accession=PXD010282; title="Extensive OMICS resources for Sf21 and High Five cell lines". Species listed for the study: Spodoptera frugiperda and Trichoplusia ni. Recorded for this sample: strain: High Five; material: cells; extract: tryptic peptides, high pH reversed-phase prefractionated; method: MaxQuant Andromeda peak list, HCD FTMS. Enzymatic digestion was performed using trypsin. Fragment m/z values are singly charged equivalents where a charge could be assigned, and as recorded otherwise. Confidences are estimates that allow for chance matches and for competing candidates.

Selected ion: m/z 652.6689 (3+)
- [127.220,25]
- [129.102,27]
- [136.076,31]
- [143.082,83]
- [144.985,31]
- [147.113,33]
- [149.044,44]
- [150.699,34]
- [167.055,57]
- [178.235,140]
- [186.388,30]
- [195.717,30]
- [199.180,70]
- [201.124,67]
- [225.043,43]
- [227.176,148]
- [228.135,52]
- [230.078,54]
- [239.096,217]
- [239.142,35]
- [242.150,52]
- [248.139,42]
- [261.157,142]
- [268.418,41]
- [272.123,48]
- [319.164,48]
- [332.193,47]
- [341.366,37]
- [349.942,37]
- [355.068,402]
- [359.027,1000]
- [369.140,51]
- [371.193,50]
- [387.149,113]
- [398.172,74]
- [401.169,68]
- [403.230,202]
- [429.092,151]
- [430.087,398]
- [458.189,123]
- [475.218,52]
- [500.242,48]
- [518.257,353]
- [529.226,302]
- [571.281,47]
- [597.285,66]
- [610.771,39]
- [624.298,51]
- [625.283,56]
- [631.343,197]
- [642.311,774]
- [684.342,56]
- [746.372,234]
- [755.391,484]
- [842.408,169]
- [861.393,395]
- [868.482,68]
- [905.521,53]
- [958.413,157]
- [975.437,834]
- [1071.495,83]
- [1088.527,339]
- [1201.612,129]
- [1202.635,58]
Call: AAEEQIIILNDDIDAANK
P(correct): 99%
Competing matches: none
Monoisotopic mass: 1954.9848 Da
Mass error: +0.1 ppm
Residues the ladder does not order: none
Annotation: y1-H2O = 129.102; b2 = 143.082; y1 = 147.113; internal-II-CO = 199.180; internal-II = 227.176; internal-LN = 228.135; internal-ND = 230.078; internal-QI = 242.150; y2 = 261.157; b3 = 272.123; y3 = 332.193; internal-EEQ-H2O = 369.140; internal-EQI = 371.193; internal-EEQ = 387.149; b4 = 401.169; y4 = 403.230; internal-AEEQ = 458.189; y5-H2O = 500.242; y5 = 518.257; b5 = 529.226; b6-H2O = 624.298; b6-NH3 = 625.283; y6 = 631.343; b6 = 642.311; y7 = 746.372; b7 = 755.391; y8 = 861.393; b8 = 868.482; y9-NH3 = 958.413; y9 = 975.437; y10-NH3 = 1071.495; y10 = 1088.527; y11 = 1201.612